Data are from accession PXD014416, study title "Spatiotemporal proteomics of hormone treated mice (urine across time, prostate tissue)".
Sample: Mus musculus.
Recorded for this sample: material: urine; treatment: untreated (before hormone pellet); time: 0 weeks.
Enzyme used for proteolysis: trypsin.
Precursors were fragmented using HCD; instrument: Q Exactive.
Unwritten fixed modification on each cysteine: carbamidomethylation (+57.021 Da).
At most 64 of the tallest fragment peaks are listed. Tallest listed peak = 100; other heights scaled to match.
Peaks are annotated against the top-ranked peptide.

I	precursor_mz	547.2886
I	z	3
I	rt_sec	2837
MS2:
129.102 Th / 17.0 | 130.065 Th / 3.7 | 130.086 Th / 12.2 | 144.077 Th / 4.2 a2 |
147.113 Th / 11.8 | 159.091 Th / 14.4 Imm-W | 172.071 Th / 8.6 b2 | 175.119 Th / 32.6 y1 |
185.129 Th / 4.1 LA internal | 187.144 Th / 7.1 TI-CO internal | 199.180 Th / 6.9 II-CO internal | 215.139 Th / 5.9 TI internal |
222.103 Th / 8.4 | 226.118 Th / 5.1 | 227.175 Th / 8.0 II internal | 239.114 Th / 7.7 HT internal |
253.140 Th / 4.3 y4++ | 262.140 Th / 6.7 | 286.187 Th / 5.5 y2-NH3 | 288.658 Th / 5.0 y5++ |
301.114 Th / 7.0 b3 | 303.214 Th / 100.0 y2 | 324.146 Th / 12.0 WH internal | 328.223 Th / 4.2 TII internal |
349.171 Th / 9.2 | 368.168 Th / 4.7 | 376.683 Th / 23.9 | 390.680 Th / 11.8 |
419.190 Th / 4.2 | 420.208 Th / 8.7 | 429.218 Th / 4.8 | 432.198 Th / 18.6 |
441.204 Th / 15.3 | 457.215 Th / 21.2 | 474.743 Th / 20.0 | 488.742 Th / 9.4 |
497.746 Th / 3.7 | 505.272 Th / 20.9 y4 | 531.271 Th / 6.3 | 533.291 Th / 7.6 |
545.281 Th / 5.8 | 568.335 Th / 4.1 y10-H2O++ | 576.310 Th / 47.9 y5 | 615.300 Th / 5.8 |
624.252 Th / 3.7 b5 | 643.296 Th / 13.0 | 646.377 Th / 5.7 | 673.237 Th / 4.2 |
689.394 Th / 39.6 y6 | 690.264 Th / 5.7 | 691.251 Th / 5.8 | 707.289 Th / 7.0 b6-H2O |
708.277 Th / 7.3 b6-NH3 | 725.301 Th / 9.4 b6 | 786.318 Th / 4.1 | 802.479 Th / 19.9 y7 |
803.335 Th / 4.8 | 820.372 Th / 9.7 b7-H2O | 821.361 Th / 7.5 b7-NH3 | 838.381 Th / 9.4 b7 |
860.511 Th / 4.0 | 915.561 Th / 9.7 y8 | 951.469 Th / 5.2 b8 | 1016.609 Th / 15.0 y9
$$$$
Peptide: NGEWHTIILASDKR
Estimated confidence: 99%
Other contenders: none
Formula: C72H114N22O22 | Monoisotopic mass: 1638.8478 Da | Precursor error: -2.3 ppm | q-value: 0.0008 | Precursor neutral mass: 1638.844 Da | Order taken from the database: N1-G2, W4-H5, S11-D12